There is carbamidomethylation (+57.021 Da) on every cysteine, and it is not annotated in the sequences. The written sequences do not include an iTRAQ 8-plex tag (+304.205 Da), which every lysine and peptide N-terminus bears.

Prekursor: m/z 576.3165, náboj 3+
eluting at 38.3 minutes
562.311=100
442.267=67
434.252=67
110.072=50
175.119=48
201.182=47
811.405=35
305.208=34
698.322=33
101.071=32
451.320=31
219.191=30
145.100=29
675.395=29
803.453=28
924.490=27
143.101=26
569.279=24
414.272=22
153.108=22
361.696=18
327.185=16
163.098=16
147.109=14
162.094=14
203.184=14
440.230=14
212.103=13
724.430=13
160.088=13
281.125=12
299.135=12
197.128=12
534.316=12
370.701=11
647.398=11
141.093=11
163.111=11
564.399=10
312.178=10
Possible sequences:
1. EQLQLLEEQHR - very strong, 99%
Formula: C67[13C]7H123N22[15N]O24; Intensity explained: 49%; Bond coverage: 9 of 10; Source protein: Plectin (PLEC, Q15149); Location: 2733-2743; Taxon: Homo sapiens; Neutral mass: 1725.928 Da; Order not fixed by the main ion series: E8-Q9
Fragment assignments:
562.311=100 = b2
442.267=67 = n/a
434.252=67 = b1
110.072=50 = imm H
175.119=48 = y1
201.182=47 = n/a
811.405=35 = y6
305.208=34 = n/a
698.322=33 = y5
101.071=32 = imm Q
451.320=31 = n/a
219.191=30 = n/a
145.100=29 = n/a
675.395=29 = b3
803.453=28 = b4
924.490=27 = y7
143.101=26 = n/a
569.279=24 = y4
414.272=22 = n/a
153.108=22 = n/a
361.696=18 = n/a
327.185=16 = n/a
163.098=16 = n/a
147.109=14 = n/a
162.094=14 = n/a
203.184=14 = n/a
440.230=14 = n/a
212.103=13 = n/a
724.430=13 = n/a
160.088=13 = n/a
281.125=12 = n/a
299.135=12 = n/a
197.128=12 = n/a
534.316=12 = a2
370.701=11 = n/a
647.398=11 = a3
141.093=11 = n/a
163.111=11 = n/a
564.399=10 = n/a
312.178=10 = y2

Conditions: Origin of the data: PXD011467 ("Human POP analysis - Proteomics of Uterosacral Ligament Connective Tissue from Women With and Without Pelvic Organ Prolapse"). Species sampled: Homo sapiens. Digest: trypsin. Which instrument? Q Exactive.